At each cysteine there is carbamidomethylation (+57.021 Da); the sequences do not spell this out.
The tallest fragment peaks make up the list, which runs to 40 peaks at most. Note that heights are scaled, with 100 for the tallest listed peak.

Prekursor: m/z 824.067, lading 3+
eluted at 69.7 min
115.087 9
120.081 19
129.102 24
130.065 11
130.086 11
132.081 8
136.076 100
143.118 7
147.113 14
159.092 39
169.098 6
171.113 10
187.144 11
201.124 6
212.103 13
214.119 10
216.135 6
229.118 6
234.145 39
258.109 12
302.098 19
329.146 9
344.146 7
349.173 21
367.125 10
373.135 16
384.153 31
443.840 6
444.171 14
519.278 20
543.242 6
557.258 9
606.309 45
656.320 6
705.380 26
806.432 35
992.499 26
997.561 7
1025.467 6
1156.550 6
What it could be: {"LDDAAAVLPNGDYYWTVSGIDSK": "99%"}
Modified residues: none | Calculated mass: 2469.1700 Da | Bond coverage: 12 of 22 | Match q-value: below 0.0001 | Protein: FecR protein domain-containing protein (HMPREF9195_01861, A0AA87TEE5) | Protein positions: 463-485 | Observed mass: 2469.179 Da
Ions assigned: 129.10 y1-H2O, 130.09 y1-NH3, 136.08 immonium Y, 143.12 int(AV-CO), 147.11 y1, 159.09 immonium W, 171.11 int(AV), 201.12 a2, 212.10 int(PN), 214.12 int(AAA), 216.14 y2-H2O, 229.12 b2, 234.15 y2, 258.11 int(DAA), 302.10 int(DDA), 329.15 int(DAAA), 344.15 b3, 349.17 y3, 373.14 int(DDAA), 384.15 int(PNGD), 519.28 y5, 557.26 b6, 606.31 y6, 656.32 b7, 705.38 y7, 806.43 y8, 992.50 y9

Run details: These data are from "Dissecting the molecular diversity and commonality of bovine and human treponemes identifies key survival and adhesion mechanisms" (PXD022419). Sample conditions: material: cell pellet. Protease for the digest: trypsin. The mass spectrometer used for acquisition was Q Exactive.